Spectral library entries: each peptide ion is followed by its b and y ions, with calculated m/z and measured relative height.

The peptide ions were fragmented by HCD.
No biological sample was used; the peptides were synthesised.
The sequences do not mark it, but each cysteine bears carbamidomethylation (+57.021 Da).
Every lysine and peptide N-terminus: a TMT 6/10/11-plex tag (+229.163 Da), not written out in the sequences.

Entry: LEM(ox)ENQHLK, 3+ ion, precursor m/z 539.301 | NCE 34
313.713 / 570 [y3++], 343.254 / 60 [b1+], 376.276 / 860 [y1+], 377.742 / 40 [y4++], 434.764 / 120 [y5++],
472.297 / 140 [b2+], 489.360 / 1000 [y2+], 499.285 / 20 [y6++], 564.271 / 220 [b7++], 572.803 / 20 [y7++],
619.332 / 70 [b3+], 620.813 / 50 [b8++], 626.419 / 310 [y3+], 637.324 / 10 [y8++], 748.375 / 70 [b4+],
754.477 / 20 [y4+], 862.418 / 80 [b5+], 990.476 / 110 [b6+]

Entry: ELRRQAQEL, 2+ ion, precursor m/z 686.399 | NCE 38
132.102 / 40 [y1+], 261.145 / 20 [y2+], 359.213 / 310 [b1+], 389.203 / 40 [y3+], 392.753 / 150 [b4++],
450.754 / 150 [y7++], 456.782 / 110 [b5++], 472.297 / 80 [b2+], 492.301 / 110 [b6++], 507.296 / 830 [y8++],
556.330 / 250 [b7++], 620.852 / 1000 [b8++], 628.398 / 120 [b3+], 744.400 / 170 [y6+], 784.499 / 60 [b4+],
900.501 / 50 [y7+], 1013.585 / 140 [y8+]

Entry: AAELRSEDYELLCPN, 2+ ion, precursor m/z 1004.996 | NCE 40
133.061 / 130 [y1+], 230.114 / 940 [y2+], 301.207 / 180 [b1+], 372.244 / 130 [b2+], 390.144 / 150 [y3+],
493.777 / 80 [b7++], 501.287 / 370 [b3+], 551.291 / 800 [b8++], 614.371 / 140 [b4+], 632.822 / 130 [b9++],
697.344 / 1000 [b10++], 753.885 / 260 [b11++], 770.472 / 70 [b5+], 810.428 / 60 [b12++], 986.547 / 30 [b7+],
1101.574 / 290 [b8+], 1264.637 / 30 [b9+], 1393.680 / 130 [b10+], 1506.764 / 30 [b11+]

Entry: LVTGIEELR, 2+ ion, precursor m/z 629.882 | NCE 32
175.119 / 390 [y1+], 288.203 / 1000 [y2+], 343.254 / 530 [b1+], 417.246 / 190 [y3+], 442.323 / 280 [b2+],
543.370 / 120 [b3+], 546.288 / 30 [y4+], 600.392 / 200 [b4+], 659.372 / 20 [y5+], 713.476 / 270 [b5+],
716.394 / 120 [y6+], 817.441 / 290 [y7+], 842.518 / 420 [b6+], 916.510 / 390 [y8+], 971.561 / 960 [b7+],
1084.645 / 170 [b8+]

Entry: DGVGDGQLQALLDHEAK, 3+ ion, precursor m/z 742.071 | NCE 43
345.197 / 170 [b1+], 357.211 / 160 [y4++], 376.276 / 380 [y1+], 402.219 / 160 [b2+], 414.724 / 40 [y5++],
447.313 / 780 [y2+], 471.266 / 30 [y6++], 501.287 / 520 [b3+], 558.308 / 200 [b4+], 576.355 / 560 [y3+],
673.335 / 670 [b5+], 713.414 / 460 [y4+], 730.357 / 280 [b6+], 828.441 / 220 [y5+], 858.415 / 1000 [b7+],
941.525 / 140 [y6+], 971.500 / 260 [b8+], 1054.609 / 50 [y7+], 1099.558 / 150 [b9+], 1125.646 / 60 [y8+],
1170.595 / 90 [b10+], 1253.705 / 20 [y9+], 1283.679 / 20 [b11+], 1511.790 / 20 [b13+]

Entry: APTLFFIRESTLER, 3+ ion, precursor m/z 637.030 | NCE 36
175.119 / 1000 [y1+], 301.207 / 440 [b1+], 304.162 / 40 [y2+], 398.260 / 10 [b2+], 417.246 / 30 [y3+],
445.738 / 20 [y7++], 499.308 / 170 [b3+], 502.280 / 30 [y8++], 518.293 / 50 [y4+], 575.814 / 30 [y9++],
588.361 / 70 [b8++], 605.325 / 190 [y5+], 612.392 / 420 [b4+], 649.349 / 20 [y10++], 652.882 / 50 [b9++],
696.398 / 50 [b10++], 705.891 / 30 [y11++], 734.368 / 230 [y6+], 746.922 / 230 [b11++], 756.414 / 30 [y12++],
759.460 / 390 [b5+], 803.464 / 200 [b12++], 804.941 / 570 [y13++], 867.985 / 600 [b13++], 890.469 / 30 [y7+],
906.529 / 200 [b6+], 1003.553 / 10 [y8+], 1019.613 / 30 [b7+], 1150.621 / 10 [y9+]

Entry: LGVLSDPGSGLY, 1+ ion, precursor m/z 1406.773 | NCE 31
343.254 / 60 [b1+], 400.276 / 60 [b2+], 499.344 / 170 [b3+], 593.293 / 110 [y6+], 612.428 / 160 [b4+],
699.460 / 90 [b5+], 708.320 / 10 [y7+], 814.487 / 1000 [b6+], 911.540 / 10 [b7+], 968.561 / 30 [b8+],
1055.593 / 40 [b9+], 1112.615 / 50 [b10+], 1225.699 / 60 [b11+]

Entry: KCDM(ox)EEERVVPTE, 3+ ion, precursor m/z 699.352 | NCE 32
148.060 / 60 [y1+], 249.108 / 110 [y2+], 294.218 / 60 [b1++], 346.161 / 450 [y3+], 374.233 / 40 [b2++],
431.746 / 1000 [b3++], 445.229 / 30 [y4+], 505.264 / 30 [b4++], 569.785 / 40 [b5++], 587.428 / 20 [b1+],
634.307 / 80 [b6++], 700.399 / 80 [y6+], 776.879 / 20 [b8++], 826.413 / 30 [b9++], 829.441 / 80 [y7+],
862.486 / 30 [b3+], 875.947 / 70 [b10++], 958.484 / 40 [y8+], 1087.527 / 30 [y9+], 1234.562 / 40 [y10+]

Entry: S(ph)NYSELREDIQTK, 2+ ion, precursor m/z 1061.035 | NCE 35
376.276 / 1000 [y1+], 397.169 / 60 [b1+], 477.323 / 530 [y2+], 559.822 / 50 [y7++], 605.382 / 370 [y3+],
616.364 / 360 [y8++], 718.466 / 970 [y4+], 724.401 / 70 [y10++], 805.933 / 80 [y11++], 833.493 / 170 [y5+],
862.954 / 270 [y12++], 962.536 / 220 [y6+], 1118.637 / 50 [y7+], 1231.721 / 150 [y8+]

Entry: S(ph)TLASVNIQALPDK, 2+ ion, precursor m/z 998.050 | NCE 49
376.276 / 1000 [y1+], 397.169 / 170 [b1+], 491.303 / 110 [y2+], 498.216 / 30 [b2+], 588.355 / 440 [y3+],
611.300 / 70 [b3+], 682.337 / 50 [b4+], 701.440 / 60 [y4+], 982.481 / 30 [b7+]

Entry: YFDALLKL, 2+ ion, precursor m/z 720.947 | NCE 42
393.234 / 510 [b1+], 489.360 / 460 [y2+], 540.302 / 140 [b2+], 602.444 / 280 [y3+], 655.329 / 1000 [b3+],
715.528 / 110 [y4+], 726.366 / 550 [b4+], 786.565 / 240 [y5+], 839.450 / 410 [b5+], 901.592 / 80 [y6+],
952.534 / 160 [b6+], 1048.660 / 80 [y7+]

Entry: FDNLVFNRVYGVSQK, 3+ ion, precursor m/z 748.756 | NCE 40
376.276 / 1000 [y1+], 377.239 / 130 [b1+], 492.266 / 490 [b2+], 504.334 / 180 [y2+], 583.348 / 70 [y8++],
591.366 / 430 [y3+], 606.308 / 470 [b3+], 618.340 / 120 [b8++], 690.435 / 140 [y4+], 713.904 / 50 [y10++],
719.393 / 660 [b4+], 747.456 / 370 [y5+], 763.438 / 90 [y11++], 818.461 / 550 [b5+], 819.980 / 50 [y12++],
877.002 / 260 [y13++], 910.520 / 360 [y6+], 934.515 / 120 [y14++], 965.529 / 170 [b6+], 1009.588 / 180 [y7+],
1079.572 / 110 [b7+]

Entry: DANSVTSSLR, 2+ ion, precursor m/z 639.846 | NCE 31
175.119 / 1000 [y1+], 288.203 / 90 [y2+], 345.197 / 630 [b1+], 375.235 / 60 [y3+], 416.234 / 200 [b2+],
462.267 / 90 [y4+], 530.277 / 170 [b3+], 563.315 / 140 [y5+], 617.309 / 340 [b4+], 662.383 / 110 [y6+],
716.378 / 520 [b5+], 749.415 / 150 [y7+], 817.425 / 320 [b6+], 863.458 / 250 [y8+], 904.457 / 200 [b7+],
934.495 / 720 [y9+], 991.489 / 380 [b8+], 1104.573 / 270 [b9+]